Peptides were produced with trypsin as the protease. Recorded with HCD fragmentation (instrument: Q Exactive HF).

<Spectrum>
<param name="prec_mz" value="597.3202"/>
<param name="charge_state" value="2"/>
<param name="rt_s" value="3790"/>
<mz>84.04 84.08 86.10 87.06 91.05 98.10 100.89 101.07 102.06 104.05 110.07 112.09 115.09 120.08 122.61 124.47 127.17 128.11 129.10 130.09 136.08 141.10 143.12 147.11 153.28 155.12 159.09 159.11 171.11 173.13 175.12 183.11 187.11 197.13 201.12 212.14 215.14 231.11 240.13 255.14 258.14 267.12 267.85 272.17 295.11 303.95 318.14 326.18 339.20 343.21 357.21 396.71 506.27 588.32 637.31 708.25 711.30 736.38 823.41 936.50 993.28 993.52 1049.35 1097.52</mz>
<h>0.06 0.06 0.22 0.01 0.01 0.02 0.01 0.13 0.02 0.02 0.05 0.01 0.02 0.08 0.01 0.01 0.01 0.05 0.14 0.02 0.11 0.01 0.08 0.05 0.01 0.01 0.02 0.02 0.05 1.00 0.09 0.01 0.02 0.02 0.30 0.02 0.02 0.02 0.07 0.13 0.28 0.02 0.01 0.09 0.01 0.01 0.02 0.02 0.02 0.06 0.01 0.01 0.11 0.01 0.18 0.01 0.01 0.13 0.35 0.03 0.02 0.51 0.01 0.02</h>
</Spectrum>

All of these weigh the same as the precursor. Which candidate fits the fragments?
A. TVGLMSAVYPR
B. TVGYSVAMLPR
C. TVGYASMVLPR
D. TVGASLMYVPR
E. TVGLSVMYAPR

E fits best.

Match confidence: 99%
Peaks accounted for: imm L/I 86.10 | imm M 104.05 | imm R-NH3 112.09 | imm Y 136.08 | GL-CO internal 143.12 | SV-CO internal 159.11 | GL internal 171.11 | a2 173.13 | y1 175.12 | b2-H2O 183.11 | SV internal 187.11 | b2 201.12 | VM internal 231.11 | b3-H2O 240.13 | y2-NH3 255.14 | b3 258.14 | MY-CO internal 267.12 | y2 272.17 | MY internal 295.11 | SVM internal 318.14 | y3-NH3 326.18 | y3 343.21 | VGLS internal 357.21 | y4 506.27 | y5 637.31 | y6 736.38 | y7 823.41 | y8 936.50 | y9 993.52